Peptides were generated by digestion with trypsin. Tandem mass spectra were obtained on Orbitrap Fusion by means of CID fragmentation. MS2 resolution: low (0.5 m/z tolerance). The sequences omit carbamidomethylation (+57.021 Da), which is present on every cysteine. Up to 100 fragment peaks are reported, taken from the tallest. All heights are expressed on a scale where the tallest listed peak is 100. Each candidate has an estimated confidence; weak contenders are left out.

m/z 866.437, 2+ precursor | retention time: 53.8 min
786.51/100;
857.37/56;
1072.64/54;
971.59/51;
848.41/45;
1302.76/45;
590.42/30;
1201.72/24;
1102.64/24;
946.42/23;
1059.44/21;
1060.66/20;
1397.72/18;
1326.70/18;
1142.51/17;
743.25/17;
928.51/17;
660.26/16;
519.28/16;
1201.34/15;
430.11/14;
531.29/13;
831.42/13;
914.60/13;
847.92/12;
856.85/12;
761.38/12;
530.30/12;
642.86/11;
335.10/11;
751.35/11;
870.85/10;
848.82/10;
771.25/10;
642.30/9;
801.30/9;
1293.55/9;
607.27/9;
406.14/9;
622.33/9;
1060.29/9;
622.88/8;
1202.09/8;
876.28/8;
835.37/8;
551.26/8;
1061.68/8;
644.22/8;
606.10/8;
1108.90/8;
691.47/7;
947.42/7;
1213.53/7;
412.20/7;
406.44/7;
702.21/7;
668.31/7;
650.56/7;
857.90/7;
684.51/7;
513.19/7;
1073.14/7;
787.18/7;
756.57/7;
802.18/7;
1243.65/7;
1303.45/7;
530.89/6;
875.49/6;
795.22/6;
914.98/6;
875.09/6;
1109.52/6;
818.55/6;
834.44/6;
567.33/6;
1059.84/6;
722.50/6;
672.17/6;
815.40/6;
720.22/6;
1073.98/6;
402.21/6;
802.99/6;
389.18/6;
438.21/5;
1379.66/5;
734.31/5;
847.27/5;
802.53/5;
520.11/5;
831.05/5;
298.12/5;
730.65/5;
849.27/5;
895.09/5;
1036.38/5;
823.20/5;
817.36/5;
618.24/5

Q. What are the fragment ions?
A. y3 335.10; y4 406.14; y5 519.28; y6 590.42; y8 786.51; y9 914.60; y10 971.59; y11 1072.64; y12 1201.72; y13 1302.76; y17++ 831.42; b5 430.11; b6 531.29; b7 660.26; b8 761.38; b10 946.42; b12 1142.51; b13 1213.53; b14 1326.70; b15 1397.72; y4-NH3 389.18; b5-H2O 412.20; b6-H2O 513.19; b7-H2O 642.30; b10-H2O 928.51; b15-H2O 1379.66; a5 402.21; parent-H2O++ 857.37; y5 13C 520.11; b10 13C 947.42

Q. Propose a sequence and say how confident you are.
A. ASGDVTETGQPVALATSK
Confidence: 99%